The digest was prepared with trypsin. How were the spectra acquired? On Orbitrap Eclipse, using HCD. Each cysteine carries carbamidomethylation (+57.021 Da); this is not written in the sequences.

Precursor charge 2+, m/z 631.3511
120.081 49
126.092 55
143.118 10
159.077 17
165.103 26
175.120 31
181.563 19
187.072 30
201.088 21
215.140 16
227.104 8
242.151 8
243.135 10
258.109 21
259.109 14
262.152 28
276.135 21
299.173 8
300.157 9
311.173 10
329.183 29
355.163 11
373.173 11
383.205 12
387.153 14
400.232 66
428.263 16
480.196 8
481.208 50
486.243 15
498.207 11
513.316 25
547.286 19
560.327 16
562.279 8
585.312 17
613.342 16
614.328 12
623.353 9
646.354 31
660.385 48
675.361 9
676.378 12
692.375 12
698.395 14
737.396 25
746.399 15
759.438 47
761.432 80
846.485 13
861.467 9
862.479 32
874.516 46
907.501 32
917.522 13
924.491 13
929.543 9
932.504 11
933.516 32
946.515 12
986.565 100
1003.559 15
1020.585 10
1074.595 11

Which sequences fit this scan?
FQGGIIVAVDSR
Estimated probability: 0.99

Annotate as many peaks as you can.
F immonium	120.081
y1	175.120
b2-NH3	259.109
y2	262.152
b2	276.135
AVDS internal	373.173
y5	547.286
y6	646.354
b7-NH3	698.395
y7	759.438
y9	929.543
y10	986.565

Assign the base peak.
The peak at m/z 986.565 is y10: the last 10 residues (GGIIVAVDSR), charge 1+.

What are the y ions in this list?
y1, y2, y5, y6, y7, y9 and y10.

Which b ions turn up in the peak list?
b2.

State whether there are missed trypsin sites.
No.